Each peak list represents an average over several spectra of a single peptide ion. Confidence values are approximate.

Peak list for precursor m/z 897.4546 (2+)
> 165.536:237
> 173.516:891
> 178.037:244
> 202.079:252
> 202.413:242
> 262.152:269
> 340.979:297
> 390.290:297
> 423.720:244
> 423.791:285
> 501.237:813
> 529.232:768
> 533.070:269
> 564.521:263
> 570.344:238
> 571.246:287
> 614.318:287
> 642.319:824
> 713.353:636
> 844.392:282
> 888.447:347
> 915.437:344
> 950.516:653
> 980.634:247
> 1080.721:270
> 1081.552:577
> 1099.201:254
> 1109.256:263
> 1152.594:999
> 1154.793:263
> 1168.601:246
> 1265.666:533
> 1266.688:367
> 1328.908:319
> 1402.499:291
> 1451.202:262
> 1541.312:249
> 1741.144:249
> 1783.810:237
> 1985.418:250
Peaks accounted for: 1152.594: y11+ | 642.319: b4+ | 501.237: a3+ | 529.232: b3+ | 950.516: y9+ | 713.353: b5+ | 1081.552: y10+ | 1265.666: y12+ | 1266.688: y12+ isotope | 888.447: precursor-H2O++ | 915.437: b7+ | 614.318: a4+ | 844.392: b6+ | 262.152: y2+
Sequence: [iTRAQ4plex]-SC[Carbamidomethyl]HLAMAPNHAVVSR, strong, 90%
Elemental formula: C72[13C]3H124N25[15N]O21S2 | Calculated mass: 1792.8947 Da | Bonds covered: 6 of 14 | Stretches of unproven order: S1-H3, P8-V13, S14-R15

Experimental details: Species: Plasmodium falciparum. Peptides were fragmented with HCD.